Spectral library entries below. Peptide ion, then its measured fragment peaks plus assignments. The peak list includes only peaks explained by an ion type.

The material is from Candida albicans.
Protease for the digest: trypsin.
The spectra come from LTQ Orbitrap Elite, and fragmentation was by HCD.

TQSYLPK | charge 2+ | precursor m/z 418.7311
-----
	735.4028 = 0.019 y6
	718.3831 = 0.060 y6-NH3
	607.3492 = 0.147 y5
	520.3196 = 0.028 y4
	502.3016 = 0.292 y4-H2O
	379.1643 = 0.035 internal QSY
	361.1545 = 0.025 internal QSY-H2O
	359.2023 = 0.039 y6-H2O 2+
	357.2521 = 0.083 y3
	317.1489 = 0.027 b3
	299.1368 = 0.035 b3-H2O
	244.1670 = 1.000 y2
	230.1148 = 0.150 b2
	226.1562 = 0.178 y2-H2O
	213.0878 = 0.019 b2-NH3
	212.1048 = 0.033 b2-H2O
	202.1204 = 0.024 a2
	147.1137 = 0.297 y1
	136.0766 = 0.238 immonium Y
	130.0872 = 0.154 y1-NH3
	129.1032 = 0.444 y1-H2O
	101.1084 = 0.035 immonium K
	101.0720 = 0.157 immonium Q
-----
Confidence: secure, 99%